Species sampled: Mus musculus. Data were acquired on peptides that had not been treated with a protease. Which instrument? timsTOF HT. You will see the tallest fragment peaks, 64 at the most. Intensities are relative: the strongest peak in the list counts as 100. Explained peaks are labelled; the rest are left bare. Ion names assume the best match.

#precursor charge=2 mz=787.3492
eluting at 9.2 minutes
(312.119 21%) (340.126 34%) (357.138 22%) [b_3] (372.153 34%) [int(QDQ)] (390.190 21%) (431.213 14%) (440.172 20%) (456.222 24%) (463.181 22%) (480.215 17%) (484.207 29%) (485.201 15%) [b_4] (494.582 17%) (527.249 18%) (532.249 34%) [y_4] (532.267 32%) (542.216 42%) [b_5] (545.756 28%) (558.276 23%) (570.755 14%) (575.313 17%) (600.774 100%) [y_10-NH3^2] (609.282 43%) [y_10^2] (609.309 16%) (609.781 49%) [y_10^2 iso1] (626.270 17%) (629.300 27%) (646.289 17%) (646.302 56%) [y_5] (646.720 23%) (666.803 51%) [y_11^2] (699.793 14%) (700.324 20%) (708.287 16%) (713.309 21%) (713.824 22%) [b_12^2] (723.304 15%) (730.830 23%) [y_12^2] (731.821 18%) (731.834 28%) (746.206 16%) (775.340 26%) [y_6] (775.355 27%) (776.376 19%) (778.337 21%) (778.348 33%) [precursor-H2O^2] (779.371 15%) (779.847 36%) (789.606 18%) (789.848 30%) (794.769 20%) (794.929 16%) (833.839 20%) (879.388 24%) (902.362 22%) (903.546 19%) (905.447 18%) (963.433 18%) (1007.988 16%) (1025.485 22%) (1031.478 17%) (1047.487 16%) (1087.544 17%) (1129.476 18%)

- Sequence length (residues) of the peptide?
  Peptide length = 13 residues.

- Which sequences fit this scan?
  (ac)-AQDQGEKENPMRE
Est. probability: 99%

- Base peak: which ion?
  At m/z 600.774 the ion is y_10-NH3^2, which denotes the last 10 residues (QGEKENPMRE), charge 2+ after loss of ammonia.